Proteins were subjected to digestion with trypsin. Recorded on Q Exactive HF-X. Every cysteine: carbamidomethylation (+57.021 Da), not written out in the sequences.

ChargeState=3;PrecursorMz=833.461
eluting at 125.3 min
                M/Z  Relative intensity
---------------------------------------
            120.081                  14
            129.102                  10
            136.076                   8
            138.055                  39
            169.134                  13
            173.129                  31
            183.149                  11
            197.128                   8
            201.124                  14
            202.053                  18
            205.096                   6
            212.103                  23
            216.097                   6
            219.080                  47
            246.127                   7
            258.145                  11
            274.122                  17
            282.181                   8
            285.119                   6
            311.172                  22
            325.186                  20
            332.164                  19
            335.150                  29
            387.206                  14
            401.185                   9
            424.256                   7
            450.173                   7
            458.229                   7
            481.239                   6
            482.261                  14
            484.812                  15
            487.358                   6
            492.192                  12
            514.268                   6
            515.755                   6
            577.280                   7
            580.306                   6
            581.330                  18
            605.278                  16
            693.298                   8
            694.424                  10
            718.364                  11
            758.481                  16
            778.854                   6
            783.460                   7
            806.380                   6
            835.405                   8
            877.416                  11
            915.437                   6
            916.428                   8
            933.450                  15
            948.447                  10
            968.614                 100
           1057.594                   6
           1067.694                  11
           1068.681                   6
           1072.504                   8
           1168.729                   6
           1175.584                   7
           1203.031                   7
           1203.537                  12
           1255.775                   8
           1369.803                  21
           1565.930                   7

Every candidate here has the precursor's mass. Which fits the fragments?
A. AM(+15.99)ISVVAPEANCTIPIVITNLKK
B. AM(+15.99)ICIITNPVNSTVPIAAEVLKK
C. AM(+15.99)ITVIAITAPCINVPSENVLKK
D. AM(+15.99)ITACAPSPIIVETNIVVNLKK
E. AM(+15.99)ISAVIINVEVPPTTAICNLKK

B, i.e. AM(+15.99)ICIITNPVNSTVPIAAEVLKK. Matched b and y fragment ions: 2 for A, 16 for B, 3 for C, 2 for D and 2 for E.

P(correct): 99%
Peak assignments: [(129.102, "y1-18"), (219.080, "b2"), (282.181, "int(PIA)"), (311.172, "int(NPV)"), (332.164, "b3"), (387.206, "int(ICI)"), (482.261, "int(PIAAE)"), (484.812, "y9^2"), (487.358, "y4"), (492.192, "b4"), (577.280, "a5"), (581.330, "int(PIAAEV)"), (605.278, "b5"), (718.364, "b6"), (758.481, "y7"), (783.460, "y15^2"), (915.437, "b8-18"), (916.428, "b8-17"), (933.450, "b8"), (968.614, "y9"), (1067.694, "y10"), (1168.729, "y11"), (1255.775, "y12"), (1369.803, "y13"), (1565.930, "y15")]